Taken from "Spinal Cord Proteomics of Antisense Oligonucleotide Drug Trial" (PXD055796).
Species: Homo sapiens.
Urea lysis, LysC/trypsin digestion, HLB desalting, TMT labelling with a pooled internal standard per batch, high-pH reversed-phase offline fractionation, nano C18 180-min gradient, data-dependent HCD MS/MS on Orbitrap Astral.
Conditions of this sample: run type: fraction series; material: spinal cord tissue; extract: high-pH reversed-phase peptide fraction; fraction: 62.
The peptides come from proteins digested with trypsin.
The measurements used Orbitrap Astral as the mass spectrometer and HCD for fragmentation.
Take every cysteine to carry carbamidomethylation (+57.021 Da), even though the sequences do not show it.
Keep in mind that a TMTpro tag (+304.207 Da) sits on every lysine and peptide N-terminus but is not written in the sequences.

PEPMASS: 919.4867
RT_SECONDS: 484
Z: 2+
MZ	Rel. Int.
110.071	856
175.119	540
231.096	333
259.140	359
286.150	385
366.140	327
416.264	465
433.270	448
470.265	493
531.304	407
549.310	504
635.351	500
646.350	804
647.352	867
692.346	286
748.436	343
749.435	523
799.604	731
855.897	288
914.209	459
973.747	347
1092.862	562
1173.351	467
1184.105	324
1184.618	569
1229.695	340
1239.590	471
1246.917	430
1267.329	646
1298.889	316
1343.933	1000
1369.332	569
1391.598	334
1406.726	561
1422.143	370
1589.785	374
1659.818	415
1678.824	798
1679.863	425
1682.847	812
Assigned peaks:
175.119 y1
416.264 y3
646.350 y5
433.270 b1
635.351 b3
748.436 b4
286.150 y2-NH3
Call: QMALSLEDTELQR (prob. 0.99)
Mods: only the fixed ones
Formula: C71[13C]7H133N19[15N]2O27S
Intensity explained: 17%
Cleavages seen: 6 of 12
Protein's organism: Homo sapiens
Measured neutral mass: 1836.959 Da
Order not shown by the fragments: M2-A3, S5-D8, T9-E10, L11-Q12